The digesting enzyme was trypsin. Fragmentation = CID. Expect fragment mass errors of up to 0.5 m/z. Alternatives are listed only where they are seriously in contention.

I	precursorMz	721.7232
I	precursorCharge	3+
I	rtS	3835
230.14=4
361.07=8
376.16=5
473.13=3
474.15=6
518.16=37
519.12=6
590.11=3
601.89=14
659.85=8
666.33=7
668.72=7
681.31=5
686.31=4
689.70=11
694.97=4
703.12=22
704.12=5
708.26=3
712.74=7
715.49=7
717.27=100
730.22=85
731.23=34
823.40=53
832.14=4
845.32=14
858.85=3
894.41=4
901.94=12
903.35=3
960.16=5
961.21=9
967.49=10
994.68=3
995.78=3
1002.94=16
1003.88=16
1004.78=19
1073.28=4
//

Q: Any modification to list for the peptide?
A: Yes, record a TMT 6/10/11-plex tag on the N-terminus, a TMT 6/10/11-plex tag on K8 and a TMT 6/10/11-plex tag on K14.

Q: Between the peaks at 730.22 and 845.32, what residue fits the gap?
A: Difference 115.10, in line with aspartate (D) (residue mass 115.03).

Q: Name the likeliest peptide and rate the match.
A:
1) [+229.1629]-MLGGDEEK[+229.1629]DPDAAK[+229.1629] 0.99

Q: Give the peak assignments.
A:
y1 +K[+229.1629]: 376.16
y3 +AA: 518.16
y5 +PD: 730.22
y6 +D: 845.32
y7^2+ +K[+229.1629]: 601.89
y8^2+ +E: 666.33
y13^2+: 901.94
b1 +[+229.1629]-M: 361.07
b2 +L: 474.15
b5 +GGD: 703.12
b6 +E: 832.14
b7 +E: 961.21
b8^2+ +K[+229.1629]: 659.85
b9^2+ +D: 717.27
b11^2+ +PD: 823.40
b12^2+ +A: 858.85
b13^2+ +A: 894.41
b9-H2O^2+: 708.26
y3 M+1: 519.12
b5 M+1: 704.12
y5 M+1: 731.23